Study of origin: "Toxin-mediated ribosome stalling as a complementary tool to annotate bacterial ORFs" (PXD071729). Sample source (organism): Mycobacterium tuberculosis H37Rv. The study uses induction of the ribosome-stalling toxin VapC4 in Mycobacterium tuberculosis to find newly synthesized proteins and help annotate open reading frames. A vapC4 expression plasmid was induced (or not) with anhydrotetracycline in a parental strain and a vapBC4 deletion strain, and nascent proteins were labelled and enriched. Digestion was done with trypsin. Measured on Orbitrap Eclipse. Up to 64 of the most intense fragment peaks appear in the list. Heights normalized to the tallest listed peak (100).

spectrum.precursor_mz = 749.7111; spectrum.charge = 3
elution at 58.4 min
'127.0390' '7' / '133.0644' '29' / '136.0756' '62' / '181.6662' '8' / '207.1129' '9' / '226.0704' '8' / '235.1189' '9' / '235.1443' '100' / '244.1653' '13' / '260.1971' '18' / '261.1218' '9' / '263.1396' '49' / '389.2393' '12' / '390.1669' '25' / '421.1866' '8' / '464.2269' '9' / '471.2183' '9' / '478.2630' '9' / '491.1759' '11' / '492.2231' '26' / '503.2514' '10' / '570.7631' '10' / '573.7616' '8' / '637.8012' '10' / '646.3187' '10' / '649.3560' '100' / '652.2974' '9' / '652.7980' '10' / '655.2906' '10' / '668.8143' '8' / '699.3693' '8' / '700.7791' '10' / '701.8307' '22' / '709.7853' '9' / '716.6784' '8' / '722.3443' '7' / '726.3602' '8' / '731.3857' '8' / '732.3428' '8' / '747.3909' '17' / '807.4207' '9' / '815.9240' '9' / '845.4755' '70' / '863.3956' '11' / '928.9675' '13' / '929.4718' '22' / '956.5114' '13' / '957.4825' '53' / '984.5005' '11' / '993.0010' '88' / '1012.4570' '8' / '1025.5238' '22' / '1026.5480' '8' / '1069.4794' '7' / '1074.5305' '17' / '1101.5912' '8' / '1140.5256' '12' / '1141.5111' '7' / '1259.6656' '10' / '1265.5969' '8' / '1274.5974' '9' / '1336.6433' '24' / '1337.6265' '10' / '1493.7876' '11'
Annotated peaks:
a2: 235.1443
y5: 649.3560
y18^2+: 993.0010
y7: 845.4755
immonium Y: 136.0756
y17^2+: 957.4825
b2: 263.1396
int PYE: 390.1669
y16^2+ isotope: 929.4718
b13^2+: 701.8307
y2: 260.1971
y19^2+: 1074.5305
y13^2+: 747.3909
y8-NH3: 956.5114
y16^2+: 928.9675
y3: 389.2393
y13: 1493.7876
y11: 1259.6656
b12^2+: 637.8012
int PYEL: 503.2514
b12: 1274.5974
int HP: 235.1189
int PY: 261.1218
y14^2+: 815.9240
y8-H2O^2+: 478.2630
int PVPYEL: 699.3693
int GPEH: 421.1866
y9: 1101.5912
Rank 1: VYAGPEHPHSAQQPVPYELK (confidence 0.99)
Modified residues: none
Formula: C103H151N27O30
Calculated mass: 2246.1120 Da
Error: -0.2 ppm
Bonds covered: 13 of 19
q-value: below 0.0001
From protein: Large ribosomal subunit protein uL13 (rplM, P9WHE1)
Position in protein: 124-143
Species: Mycobacterium tuberculosis
Observed mass: 2246.111 Da
Residues whose order the peaks leave open: P5-E6, P8-H9, S10-A11, P14-V15, P16-Y17, L19-K20